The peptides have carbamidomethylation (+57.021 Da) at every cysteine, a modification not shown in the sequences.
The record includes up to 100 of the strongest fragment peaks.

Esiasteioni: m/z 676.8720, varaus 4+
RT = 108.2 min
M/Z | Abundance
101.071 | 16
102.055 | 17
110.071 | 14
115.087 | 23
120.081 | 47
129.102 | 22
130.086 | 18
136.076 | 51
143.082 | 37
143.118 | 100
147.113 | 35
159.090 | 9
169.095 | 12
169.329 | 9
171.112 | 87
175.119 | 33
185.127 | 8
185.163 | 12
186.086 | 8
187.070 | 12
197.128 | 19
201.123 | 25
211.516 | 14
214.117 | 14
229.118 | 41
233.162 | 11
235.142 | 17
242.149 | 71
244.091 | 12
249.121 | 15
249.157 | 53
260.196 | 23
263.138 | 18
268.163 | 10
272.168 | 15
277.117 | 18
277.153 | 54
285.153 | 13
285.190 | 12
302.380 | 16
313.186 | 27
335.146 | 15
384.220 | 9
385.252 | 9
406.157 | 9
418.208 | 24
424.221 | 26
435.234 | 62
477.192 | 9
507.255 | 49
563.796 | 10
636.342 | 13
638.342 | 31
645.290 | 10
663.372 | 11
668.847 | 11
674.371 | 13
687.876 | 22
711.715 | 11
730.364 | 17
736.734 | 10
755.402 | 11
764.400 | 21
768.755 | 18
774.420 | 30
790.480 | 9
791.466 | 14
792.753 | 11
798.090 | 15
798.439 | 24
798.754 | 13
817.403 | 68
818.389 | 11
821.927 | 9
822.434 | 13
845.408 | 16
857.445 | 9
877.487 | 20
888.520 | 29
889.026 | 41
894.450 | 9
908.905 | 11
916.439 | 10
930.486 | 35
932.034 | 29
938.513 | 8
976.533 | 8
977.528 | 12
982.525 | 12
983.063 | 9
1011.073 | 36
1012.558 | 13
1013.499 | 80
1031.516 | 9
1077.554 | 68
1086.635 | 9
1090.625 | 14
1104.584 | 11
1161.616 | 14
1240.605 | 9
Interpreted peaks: {"102.055": "E immonium", "110.071": "H immonium", "129.102": "y1-H2O", "130.086": "y1-NH3", "143.118": "a2", "147.113": "y1", "171.112": "b2", "186.086": "int. AGG", "214.117": "int. AAA", "242.149": "b3", "244.091": "int. GGE", "260.196": "y2", "285.190": "a4", "313.186": "b4", "384.220": "b5", "674.371": "y19+++", "755.402": "y22+++", "774.420": "y23+++", "798.090": "y24+++", "857.445": "b20-H2O++", "888.520": "y16++", "889.026": "y16++ M+1", "932.034": "y17++", "1011.073": "y19++", "1086.635": "y9"}
What it could be:
- AVAAAGGGEGTSPTHALGILTDRDLILK (90%)
Calculated monoisotopic mass: 2703.4555 Da; Precursor error: +1.2 ppm; Intensity explained: 31%; Backbone bonds with an ion: 11 of 27; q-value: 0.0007; Protein match: Protein phosphatase 1 regulatory subunit 3F (Ppp1r3f, Q9JIG4); Residues: 508-535; Taxon: Mus musculus; Residues the ladder does not order: A1-V2, G7-E9, G10-T11, P13-I19, L20-I26
Likely also present: IYFLSTEDLPR (2+), giving y1 175.119, y2 272.168, b2 277.153, y3 385.252, b3 424.221, y6 730.364, y7 817.403, y8 930.486, y9 1077.554, y10 1240.605

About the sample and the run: Species listed for the study: Mus musculus and Rattus norvegicus. Sample details: material: brain membrane fraction; treatment: none (input membranes); method: Q Exactive HF-X, HCD top25. The protease used was trypsin. Fragmentation = HCD.